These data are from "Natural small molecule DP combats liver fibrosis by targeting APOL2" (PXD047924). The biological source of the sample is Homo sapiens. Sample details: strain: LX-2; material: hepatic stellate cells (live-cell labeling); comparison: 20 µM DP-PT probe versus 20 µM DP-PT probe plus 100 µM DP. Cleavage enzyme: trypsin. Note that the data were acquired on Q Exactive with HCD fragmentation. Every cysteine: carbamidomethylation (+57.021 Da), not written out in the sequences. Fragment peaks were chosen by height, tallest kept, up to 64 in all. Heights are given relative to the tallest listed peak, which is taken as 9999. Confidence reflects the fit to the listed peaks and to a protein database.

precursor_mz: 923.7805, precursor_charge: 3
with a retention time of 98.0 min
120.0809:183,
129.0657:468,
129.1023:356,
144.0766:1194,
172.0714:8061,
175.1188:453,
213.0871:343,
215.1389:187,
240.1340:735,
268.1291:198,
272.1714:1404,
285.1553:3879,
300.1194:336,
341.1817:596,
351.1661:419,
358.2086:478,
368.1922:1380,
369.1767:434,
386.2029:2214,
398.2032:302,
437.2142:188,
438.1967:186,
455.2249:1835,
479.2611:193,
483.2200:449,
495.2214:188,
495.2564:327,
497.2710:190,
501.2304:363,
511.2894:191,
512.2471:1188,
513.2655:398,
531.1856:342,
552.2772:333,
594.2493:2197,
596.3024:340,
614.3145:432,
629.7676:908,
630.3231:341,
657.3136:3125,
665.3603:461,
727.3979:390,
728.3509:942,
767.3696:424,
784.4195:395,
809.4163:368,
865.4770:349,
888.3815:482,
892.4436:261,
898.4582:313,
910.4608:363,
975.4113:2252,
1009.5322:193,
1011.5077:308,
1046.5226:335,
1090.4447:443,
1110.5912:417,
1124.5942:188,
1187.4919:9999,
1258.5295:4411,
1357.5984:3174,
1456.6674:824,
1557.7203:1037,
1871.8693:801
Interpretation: [+43.0058]-QITSGPSAIGGSITVVAPDSCAPCQPR
Estimated confidence: 90%
Elemental formula: C114H189N35O41S2
Error: -0.9 ppm
Bond coverage: 16 of 26
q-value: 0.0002
Source protein: Keratin, type II cuticular Hb5 (KRT85, P78386)
Order taken from the database: S4-I9, G10-I13, P23-Q25
Ion assignments: 175.12: y1+, 272.17: y2+, 657.31: y5+, 728.35: y6+, 888.38: y7+, 975.41: y8+, 1090.44: y9+, 1187.49: y10+, 594.25: y10++, 1258.53: y11+, 629.77: y11++, 1357.60: y12+, 1456.67: y13+, 1557.72: y14+, 1871.87: y18+, 172.07: b1+, 285.16: b2+, 386.20: b3+, 898.46: b9+, 268.13: b2-NH3+, 368.19: b3-H2O+, 369.18: b3-NH3+, 455.22: b4-H2O+, 512.25: b5-H2O+, 767.37: b8-H2O+, 144.08: a1+, 358.21: a3+, 213.09: int. PD, 215.14: int. IT, 300.12: int. PDS, 531.19: int. PDSCA